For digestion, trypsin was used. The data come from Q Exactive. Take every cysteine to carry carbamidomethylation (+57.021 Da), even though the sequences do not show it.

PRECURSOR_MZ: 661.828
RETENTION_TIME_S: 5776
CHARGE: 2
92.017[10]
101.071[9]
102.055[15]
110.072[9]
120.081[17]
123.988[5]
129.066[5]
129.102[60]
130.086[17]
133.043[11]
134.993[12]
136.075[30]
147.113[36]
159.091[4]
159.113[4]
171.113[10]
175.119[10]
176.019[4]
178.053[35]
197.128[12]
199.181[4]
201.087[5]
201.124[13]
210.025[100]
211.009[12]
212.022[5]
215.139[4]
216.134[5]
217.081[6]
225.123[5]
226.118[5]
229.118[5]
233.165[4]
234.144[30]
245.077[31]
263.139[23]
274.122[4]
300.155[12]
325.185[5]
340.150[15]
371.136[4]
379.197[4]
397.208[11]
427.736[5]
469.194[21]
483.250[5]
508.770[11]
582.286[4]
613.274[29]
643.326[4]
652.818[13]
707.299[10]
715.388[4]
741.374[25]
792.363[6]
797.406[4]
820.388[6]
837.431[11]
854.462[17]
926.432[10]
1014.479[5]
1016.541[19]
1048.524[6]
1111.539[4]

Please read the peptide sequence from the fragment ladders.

The precursor has m/z 661.828 and charge 2+, which gives a neutral mass of 1321.641 Da.

y ions, from the C-terminus, starting at water plus a proton (19.018):
y1 147.113: +128.095 = K
y2 234.144: +87.031 = S
y3 397.208: +163.064 = Y
y5 613.274: +216.066 = perhaps D + T, or E + S (order unknown)
y6 741.374: +128.100 = K
y7 854.462: +113.088 = L/I
From the last y ion to the whole peptide (MH+): 468.19 = a gap, left open

b series read N-terminus first; origin at a proton (1.007):
b? 225.123: +224.116 = a gap, left open
b? 340.150: +115.027 = D
b? 469.194: +129.044 = E
b? 582.286: +113.092 = L/I
b? 797.406: +215.120 = perhaps K + S (order unknown)
b? 926.432: +129.026 = E
From the end of the b ladder to the whole peptide (MH+, less water): 378.21 = a gap, left open

The complement of y 613.274 lies 87.02 from b 797.406: S

Putting the steps together: <gap 224.116>DELKSEYSK. This is not a full sequence. L stands for leucine or isoleucine, which have the same mass.

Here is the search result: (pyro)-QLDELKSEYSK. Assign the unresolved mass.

Gap 224.116 -> (pyro)-QL (224.116)
Peptide mass: 1321.640 Da (calculated).

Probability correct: 0.99
Interpreted peaks:
m/z 147.11: y1+
m/z 234.14: y2+
m/z 397.21: y3+
m/z 613.27: y5+
m/z 741.37: y6+
m/z 854.46: y7+
m/z 427.74: y7++
m/z 225.12: b2+
m/z 340.15: b3+
m/z 469.19: b4+
m/z 582.29: b5+
m/z 797.41: b7+
m/z 926.43: b8+
m/z 129.10: y1-H2O+
m/z 130.09: y1-NH3+
m/z 216.13: y2-H2O+
m/z 379.20: y3-H2O+
m/z 837.43: y7-NH3+
m/z 483.25: y8-H2O++
m/z 197.13: a2+
m/z 652.82: precursor-H2O++
m/z 101.07: imm. Q
m/z 102.06: imm. E
m/z 136.08: imm. Y